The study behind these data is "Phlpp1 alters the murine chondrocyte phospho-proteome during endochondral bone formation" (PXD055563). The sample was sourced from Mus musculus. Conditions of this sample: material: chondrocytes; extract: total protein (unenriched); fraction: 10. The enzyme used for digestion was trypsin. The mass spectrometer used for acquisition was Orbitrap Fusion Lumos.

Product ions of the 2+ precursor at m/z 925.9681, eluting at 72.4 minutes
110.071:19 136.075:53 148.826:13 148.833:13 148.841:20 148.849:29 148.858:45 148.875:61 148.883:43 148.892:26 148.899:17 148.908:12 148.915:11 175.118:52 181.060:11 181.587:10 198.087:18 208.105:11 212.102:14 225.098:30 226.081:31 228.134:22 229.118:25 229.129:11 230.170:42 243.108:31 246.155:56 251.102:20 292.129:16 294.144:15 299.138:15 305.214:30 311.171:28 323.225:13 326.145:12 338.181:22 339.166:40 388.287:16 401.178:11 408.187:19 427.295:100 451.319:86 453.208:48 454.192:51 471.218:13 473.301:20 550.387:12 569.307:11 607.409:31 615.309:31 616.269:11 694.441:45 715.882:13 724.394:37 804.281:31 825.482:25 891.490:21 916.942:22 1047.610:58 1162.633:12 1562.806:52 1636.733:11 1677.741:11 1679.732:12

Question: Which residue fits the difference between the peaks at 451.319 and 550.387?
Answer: Difference 99.068, in line with valine (V) (residue mass 99.068).

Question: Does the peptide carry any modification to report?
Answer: Yep: a TMTpro tag on K13.

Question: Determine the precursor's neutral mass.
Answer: The neutral mass is 1849.922 Da, from (m/z − 1.00728) × 2.

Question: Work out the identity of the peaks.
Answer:
y1 +K[TMTpro]: 451.319
y2 +V: 550.387
y3 +G: 607.409
y4 +S: 694.441
y5 +M: 825.482
b2 +QN: 243.108
b4 +LD: 471.218
b2-H2O: 225.098
b2-NH3: 226.081
b3-H2O: 338.181
b3-NH3: 339.166
b4-H2O: 453.208
b4-NH3: 454.192
b5-H2O: 616.269
imm. Y: 136.075
tag ion: 305.214

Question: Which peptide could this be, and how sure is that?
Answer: QNLDYYQTMSGVK[TMTpro] (near certain)

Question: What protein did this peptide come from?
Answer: Prolyl 3-hydroxylase 1 (P3h1, Q3V1T4), residues 184 to 196.

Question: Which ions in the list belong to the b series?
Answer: b2 and b4.